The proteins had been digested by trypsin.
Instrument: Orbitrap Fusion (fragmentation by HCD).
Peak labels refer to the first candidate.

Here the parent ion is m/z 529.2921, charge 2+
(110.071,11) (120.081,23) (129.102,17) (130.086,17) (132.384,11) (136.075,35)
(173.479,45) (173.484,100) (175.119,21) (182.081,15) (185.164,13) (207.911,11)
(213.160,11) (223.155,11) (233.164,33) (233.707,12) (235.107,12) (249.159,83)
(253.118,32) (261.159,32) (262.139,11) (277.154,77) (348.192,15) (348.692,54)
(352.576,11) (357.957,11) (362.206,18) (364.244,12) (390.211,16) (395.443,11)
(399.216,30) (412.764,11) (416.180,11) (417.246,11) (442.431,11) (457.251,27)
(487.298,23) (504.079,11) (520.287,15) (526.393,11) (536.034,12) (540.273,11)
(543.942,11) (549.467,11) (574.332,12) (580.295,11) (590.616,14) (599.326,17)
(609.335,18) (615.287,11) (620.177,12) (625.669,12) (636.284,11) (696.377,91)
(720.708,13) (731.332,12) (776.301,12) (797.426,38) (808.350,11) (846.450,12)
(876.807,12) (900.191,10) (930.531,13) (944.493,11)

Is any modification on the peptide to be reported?
The answer is no.

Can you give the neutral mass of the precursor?
1056.570 Da, from (m/z − 1.00728) × 2.

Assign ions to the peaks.
175.119 -> y_1 +R, 457.251 -> y_5, 599.326 -> y_7 +AA, 696.377 -> y_8 +P, 348.692 -> y_8²⁺, 797.426 -> y_9 +T, 399.216 -> y_9²⁺, 944.493 -> y_10 +F, 261.159 -> b_2 +IF, 362.206 -> b_3 +T, 390.211 -> y_9-H2O²⁺, 233.164 -> a_2, 520.287 -> precursor-H2O²⁺, 120.081 -> F immonium

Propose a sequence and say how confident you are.
IFTPAAGGAPR, probability 99%

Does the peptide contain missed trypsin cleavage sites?
Count: 0.

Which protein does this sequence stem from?
Isocitrate dehydrogenase [NADP] (CHLRE_04g214500v5, A0A2K3DTT8), residues 186 to 196.

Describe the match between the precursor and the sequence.
Error -1.9 ppm vs. calculated m/z 529.2931.